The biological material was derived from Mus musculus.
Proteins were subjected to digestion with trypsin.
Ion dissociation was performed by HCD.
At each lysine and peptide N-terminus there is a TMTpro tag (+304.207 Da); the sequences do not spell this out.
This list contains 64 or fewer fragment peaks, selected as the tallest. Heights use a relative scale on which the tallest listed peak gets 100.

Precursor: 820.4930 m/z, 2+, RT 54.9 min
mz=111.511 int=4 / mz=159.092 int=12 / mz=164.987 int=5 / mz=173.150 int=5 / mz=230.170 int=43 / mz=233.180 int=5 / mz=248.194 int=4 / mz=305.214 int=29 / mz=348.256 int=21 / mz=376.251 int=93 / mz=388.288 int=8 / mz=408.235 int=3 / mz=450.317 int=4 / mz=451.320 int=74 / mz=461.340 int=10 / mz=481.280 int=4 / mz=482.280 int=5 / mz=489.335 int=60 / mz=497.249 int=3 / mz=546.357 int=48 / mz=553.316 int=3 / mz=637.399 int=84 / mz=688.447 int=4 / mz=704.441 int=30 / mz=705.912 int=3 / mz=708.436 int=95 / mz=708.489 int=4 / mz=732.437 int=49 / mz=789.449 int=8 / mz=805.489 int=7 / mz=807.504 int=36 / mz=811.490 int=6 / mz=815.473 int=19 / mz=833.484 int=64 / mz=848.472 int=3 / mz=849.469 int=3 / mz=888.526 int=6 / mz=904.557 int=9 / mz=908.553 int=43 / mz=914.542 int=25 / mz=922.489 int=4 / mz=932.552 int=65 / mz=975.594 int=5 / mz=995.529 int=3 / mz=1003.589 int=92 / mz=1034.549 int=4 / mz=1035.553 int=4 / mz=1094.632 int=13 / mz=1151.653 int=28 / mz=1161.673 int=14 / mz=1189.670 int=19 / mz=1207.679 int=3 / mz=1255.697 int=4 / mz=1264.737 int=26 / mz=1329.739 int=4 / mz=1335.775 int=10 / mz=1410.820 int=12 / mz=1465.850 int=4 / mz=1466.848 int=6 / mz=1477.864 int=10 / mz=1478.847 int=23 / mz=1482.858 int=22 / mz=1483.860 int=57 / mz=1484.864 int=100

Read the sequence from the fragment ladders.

The precursor m/z of 820.4930 at charge 2+ translates to a neutral mass of 1638.971 Da.

y-ion ladder, read starting at the C-terminus, from H2O plus a proton (19.018):
y1 451.320: +432.302 = K(+304.21)
y2 637.399: +186.079 = W
y3 708.436: +71.037 = A
y4 807.504: +99.068 = V
y5 908.553: +101.049 = T
y6 1094.632: +186.079 = W
y7 1151.653: +57.021 = G
y8 1264.737: +113.084 = L/I
Subtracting the last y ion from MH+: 375.24 = A with the terminal +304.21

b ladder, read from the N-terminal end, beginning with a proton (1.007):
b1 376.251: +375.244 = A with the terminal +304.21
b2 489.335: +113.084 = L/I
b3 546.357: +57.022 = G
b4 732.437: +186.080 = W
b5 833.484: +101.047 = T
b6 932.552: +99.068 = V
b7 1003.589: +71.037 = A
b8 1189.670: +186.081 = W
Between the last b ion and the whole peptide (MH+ - H2O): 432.30 = K(+304.21)

So the match is ALGWTVAWK, and its mass works out to 1638.974 Da. Note that the steps do not separate L from I.

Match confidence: very high
Marked peaks:
y1: 451.320
y2: 637.399
y3: 708.436
y4: 807.504
y5: 908.553
y6: 1094.632
y7: 1151.653
y8: 1264.737
b1: 376.251
b2: 489.335
b3: 546.357
b4: 732.437
b5: 833.484
b6: 932.552
b7: 1003.589
b8: 1189.670
b5-18: 815.473
b6-18: 914.542
a1: 348.256
a2: 461.340
a4: 704.441
a5: 805.489
a6: 904.557
a7: 975.594
a8: 1161.673
p-18^2+: 811.490
Imm-W: 159.092
intact tag: 305.214